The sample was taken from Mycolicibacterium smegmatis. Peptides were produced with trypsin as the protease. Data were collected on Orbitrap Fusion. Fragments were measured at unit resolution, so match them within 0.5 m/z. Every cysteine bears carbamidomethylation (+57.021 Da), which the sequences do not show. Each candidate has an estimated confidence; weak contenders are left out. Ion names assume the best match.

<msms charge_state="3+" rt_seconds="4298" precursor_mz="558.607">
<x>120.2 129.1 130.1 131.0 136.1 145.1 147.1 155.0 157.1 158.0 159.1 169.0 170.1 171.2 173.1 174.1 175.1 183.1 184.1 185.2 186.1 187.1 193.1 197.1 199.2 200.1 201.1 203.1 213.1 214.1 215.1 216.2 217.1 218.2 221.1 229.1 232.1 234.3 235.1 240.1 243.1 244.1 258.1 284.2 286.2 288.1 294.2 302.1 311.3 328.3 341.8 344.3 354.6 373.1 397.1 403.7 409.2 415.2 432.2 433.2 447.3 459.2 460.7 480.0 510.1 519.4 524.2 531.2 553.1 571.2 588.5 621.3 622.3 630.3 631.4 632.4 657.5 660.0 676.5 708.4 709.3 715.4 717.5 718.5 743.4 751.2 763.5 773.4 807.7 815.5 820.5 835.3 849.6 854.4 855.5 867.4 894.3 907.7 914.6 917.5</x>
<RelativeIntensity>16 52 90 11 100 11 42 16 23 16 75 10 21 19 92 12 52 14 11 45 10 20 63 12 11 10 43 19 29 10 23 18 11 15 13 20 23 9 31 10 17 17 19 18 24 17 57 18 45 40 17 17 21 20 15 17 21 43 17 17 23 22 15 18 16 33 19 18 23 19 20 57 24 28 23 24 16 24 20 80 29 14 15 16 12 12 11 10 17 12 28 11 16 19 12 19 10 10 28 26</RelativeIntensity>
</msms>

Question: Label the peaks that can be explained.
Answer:
| m/z | ion |
|---|---|
| 147.1 | y1 |
| 294.2 | y2 |
| 409.2 | y3 |
| 524.2 | y4 |
| 621.3 | y5 |
| 311.3 | y5++ |
| 708.4 | y6 |
| 894.3 | y8 |
| 867.4 | b7 |
| 129.1 | y1-H2O |
| 622.3 | y5 iso1 |
| 709.3 | y6 iso1 |

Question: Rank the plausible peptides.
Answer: FKEFLDSVSPDDFK (99%)

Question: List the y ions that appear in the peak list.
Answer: y1, y2, y3, y4, y5, y6 and y8.

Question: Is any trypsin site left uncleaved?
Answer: 1: after K2.

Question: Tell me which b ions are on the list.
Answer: b7.